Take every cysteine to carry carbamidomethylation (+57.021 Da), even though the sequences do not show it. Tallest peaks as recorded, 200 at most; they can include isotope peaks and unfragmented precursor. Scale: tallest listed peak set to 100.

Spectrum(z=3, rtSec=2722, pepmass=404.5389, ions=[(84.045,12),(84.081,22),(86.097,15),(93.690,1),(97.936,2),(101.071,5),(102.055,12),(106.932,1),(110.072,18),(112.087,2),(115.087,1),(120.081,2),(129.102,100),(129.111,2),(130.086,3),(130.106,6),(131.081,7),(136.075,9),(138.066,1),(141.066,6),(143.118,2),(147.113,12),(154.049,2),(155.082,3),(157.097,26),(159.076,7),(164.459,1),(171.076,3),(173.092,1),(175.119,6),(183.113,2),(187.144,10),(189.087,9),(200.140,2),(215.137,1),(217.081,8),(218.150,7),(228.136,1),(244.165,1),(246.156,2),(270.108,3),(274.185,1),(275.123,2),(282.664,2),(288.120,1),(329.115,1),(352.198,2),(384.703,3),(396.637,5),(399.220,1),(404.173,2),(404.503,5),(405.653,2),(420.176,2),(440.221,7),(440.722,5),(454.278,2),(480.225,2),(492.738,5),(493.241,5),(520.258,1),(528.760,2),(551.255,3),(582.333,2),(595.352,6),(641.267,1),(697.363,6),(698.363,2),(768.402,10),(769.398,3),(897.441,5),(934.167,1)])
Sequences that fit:
#1 GVASEADQHVAK: near certain, 99%
Mods: none
Elemental formula: C50H82N16O19
Monoisotopic mass: 1210.5942 Da
Precursor error: +0.5 ppm
Share of listed intensity explained: 73%
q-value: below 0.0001
Taxon: Nematostella vectensis
Order not fixed by the main ion series: G1-V2, H9-V10
Marked peaks:
147.113  y1
218.150  y2
454.278  y4
582.333  y5
697.363  y6
768.402  y7
384.703  y7^2
897.441  y8
492.738  y9^2
157.097  b2
228.136  b3
130.086  y1-17
440.221  y8-18^2
129.102  a2
200.140  a3
131.081  int. AS-28
141.066  int. AS-18
159.076  int. AS
189.087  int. SE-28
217.081  int. SE
270.108  int. ASE-18
288.120  int. ASE
84.045  immonium E-18
84.081  immonium K-17
101.071  immonium Q
102.055  immonium E
110.072  immonium H
130.106  a2 13C
440.722  y8-18^2 13C
493.241  y9^2 13C
698.363  y6 13C

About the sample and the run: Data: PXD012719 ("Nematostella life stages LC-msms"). In terms of species, the sample is from Nematostella vectensis. Proteolysis: trypsin. Peptides were fragmented with HCD and the spectra were recorded on Q Exactive.